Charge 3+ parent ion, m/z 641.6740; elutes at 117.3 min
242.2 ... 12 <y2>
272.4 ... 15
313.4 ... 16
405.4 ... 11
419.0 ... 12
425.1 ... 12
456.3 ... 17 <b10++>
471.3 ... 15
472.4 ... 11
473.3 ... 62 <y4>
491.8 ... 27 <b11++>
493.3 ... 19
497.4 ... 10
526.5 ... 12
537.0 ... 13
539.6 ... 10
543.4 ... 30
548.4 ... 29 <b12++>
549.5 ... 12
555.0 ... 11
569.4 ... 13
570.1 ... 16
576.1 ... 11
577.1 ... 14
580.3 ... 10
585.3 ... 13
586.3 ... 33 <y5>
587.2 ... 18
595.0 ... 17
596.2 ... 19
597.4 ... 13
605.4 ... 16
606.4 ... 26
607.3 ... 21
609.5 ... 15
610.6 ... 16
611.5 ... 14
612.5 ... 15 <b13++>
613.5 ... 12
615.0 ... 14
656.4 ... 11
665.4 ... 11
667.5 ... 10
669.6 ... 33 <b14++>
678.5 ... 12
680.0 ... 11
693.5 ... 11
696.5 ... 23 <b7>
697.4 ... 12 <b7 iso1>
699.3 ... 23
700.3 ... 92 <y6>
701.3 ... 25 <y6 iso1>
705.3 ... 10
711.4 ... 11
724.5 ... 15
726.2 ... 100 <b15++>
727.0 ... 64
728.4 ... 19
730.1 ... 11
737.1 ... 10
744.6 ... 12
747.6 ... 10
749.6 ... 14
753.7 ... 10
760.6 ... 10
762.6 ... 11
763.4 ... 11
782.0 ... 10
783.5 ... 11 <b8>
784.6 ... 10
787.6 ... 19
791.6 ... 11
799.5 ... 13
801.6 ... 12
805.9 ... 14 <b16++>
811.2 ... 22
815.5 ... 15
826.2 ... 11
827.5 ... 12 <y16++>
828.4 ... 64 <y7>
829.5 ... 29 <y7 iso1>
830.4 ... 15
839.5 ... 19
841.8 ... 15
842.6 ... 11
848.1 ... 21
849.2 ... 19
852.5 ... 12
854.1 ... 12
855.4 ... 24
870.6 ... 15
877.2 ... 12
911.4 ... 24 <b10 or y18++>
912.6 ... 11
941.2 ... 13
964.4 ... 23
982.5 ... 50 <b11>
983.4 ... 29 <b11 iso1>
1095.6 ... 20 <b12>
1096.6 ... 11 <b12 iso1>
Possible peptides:
  TPAILEASAGAIQNLC[+57.0215]AGR[+10.0083], probability 99%
Elemental formula: C74[13C]6H137N21[15N]4O27S; Calculated mass: 1921.9919 Da; Error: +4.3 ppm; Intensity explained: 40%; Backbone bonds with an ion: 11 of 18; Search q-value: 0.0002; Species: Homo sapiens; Observed mass: 1922.000 Da; Order not fixed by the main ion series: T1-A3, I4-A7, A9-G10, G18-R19

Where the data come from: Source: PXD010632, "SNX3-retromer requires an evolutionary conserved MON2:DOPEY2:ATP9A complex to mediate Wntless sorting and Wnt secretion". Organism: Homo sapiens. Conditions of this sample: strain: RPE-1; material: cell lysate; extract: GFP nanotrap immunoprecipitation; silac channels: GFP (light), GFP-SNX3 (medium), GFP-SNX12 (heavy). Digestion was done with trypsin. Mass spectrometer: LTQ Orbitrap Velos. Fragmentation method: CID. Fragment tolerance: 0.5 m/z.